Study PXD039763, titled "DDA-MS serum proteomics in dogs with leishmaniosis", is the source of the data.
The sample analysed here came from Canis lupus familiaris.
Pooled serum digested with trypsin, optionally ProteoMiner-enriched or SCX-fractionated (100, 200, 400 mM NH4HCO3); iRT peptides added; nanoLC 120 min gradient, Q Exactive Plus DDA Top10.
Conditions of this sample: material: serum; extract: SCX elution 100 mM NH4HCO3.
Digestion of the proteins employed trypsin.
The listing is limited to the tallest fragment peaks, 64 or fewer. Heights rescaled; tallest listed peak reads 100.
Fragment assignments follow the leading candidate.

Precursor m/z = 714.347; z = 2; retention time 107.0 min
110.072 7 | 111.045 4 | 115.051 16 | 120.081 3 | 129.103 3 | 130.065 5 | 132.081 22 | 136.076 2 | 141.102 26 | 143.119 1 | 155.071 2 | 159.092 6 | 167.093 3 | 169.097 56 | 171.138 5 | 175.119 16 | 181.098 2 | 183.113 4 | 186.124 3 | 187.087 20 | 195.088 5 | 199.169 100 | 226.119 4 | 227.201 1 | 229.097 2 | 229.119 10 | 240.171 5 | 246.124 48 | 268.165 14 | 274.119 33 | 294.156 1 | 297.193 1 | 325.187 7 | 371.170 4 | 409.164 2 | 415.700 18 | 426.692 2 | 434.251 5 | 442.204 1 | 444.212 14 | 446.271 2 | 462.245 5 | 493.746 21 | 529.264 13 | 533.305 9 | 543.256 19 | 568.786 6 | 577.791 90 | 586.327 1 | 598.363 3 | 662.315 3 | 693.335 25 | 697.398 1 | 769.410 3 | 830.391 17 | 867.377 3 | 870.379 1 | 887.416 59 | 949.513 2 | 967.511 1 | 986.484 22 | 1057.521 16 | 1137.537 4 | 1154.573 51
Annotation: 175.12 y1 +R, 446.27 y4 +SAL, 533.31 y5 +S, 693.34 y6 +C[Carbamidomethyl], 830.39 y7 +H, 415.70 y7^2, 887.42 y8 +G, 444.21 y8^2, 986.48 y9 +V, 493.75 y9^2, 1057.52 y10 +A, 529.26 y10^2, 1154.57 y11 +P, 577.79 y11^2, 274.12 b2 +SW, 371.17 b3 +P, 442.20 b4 +A, 1137.54 y11-NH3, 568.79 y11-H2O^2, 662.32 y12-NH3^2, 246.12 a2, 141.10 PA-CO internal, 167.09 GH-CO internal, 169.10 PA internal, 195.09 GH internal, 268.17 PAV internal, 294.16 VGH internal, 325.19 PAVG internal, 462.25 PAVGH internal, 110.07 immonium H, 159.09 immonium W
What it could be:
* SWPAVGHC[Carbamidomethyl]SSALR: 99%
Mods: carbamidomethylation on C8
Explained intensity: 70%
Cleavages seen: 9 of 12
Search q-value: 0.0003
Neutral mass: 1426.679 Da
Stretches of unproven order: S1-W2, S10-L12